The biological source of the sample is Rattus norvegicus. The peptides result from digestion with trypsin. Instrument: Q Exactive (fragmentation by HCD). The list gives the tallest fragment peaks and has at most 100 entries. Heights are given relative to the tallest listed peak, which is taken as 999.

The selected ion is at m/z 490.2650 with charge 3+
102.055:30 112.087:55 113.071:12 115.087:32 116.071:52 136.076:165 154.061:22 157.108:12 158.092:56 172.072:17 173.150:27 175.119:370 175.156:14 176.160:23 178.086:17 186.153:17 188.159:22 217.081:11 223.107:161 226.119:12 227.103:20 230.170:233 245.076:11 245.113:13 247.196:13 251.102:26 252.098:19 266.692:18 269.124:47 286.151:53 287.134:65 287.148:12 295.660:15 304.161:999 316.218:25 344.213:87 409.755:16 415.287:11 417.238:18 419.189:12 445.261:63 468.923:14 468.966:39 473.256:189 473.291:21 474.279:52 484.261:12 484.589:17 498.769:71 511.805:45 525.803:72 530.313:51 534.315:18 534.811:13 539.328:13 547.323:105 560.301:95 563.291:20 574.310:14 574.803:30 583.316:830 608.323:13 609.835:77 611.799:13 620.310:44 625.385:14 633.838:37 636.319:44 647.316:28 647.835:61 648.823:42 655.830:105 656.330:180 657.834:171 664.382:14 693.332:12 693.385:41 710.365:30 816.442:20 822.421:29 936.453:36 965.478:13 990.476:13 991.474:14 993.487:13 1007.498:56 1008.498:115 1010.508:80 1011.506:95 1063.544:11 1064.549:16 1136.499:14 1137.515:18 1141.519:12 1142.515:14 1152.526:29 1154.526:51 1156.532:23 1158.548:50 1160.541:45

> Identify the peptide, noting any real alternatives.
[+229.1629]-NEYGK[+229.1629]DER
P(correct): 0.99

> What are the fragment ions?
imm E (102.055) | imm R-NH3 (112.087) | imm Y (136.076) | y1-H2O (157.108) | y1-NH3 (158.092) | y1 (175.119) | int. DE-CO (217.081) | intact tag (230.170) | int. DE (245.076) | y2-H2O (286.151) | y2-NH3 (287.134) | y2 (304.161) | a1 (316.218) | b1 (344.213) | int. GK[+229.1629] (415.287) | y5(2+) (417.238) | y3 (419.189) | a2 (445.261) | b2 (473.256) | int. K[+229.1629]D (473.291) | precursor-H2O(3+) (484.261) | precursor-NH3(3+) (484.589) | y6(2+) (498.769) | b5(2+) (525.803) | int. GK[+229.1629]D (530.313) | y7(2+) (563.291) | b6-H2O(2+) (574.310) | b6-NH3(2+) (574.803) | b6(2+) (583.316) | a3 (608.323) | b3 (636.319) | b7(2+) (647.835) | y5-NH3 (816.442)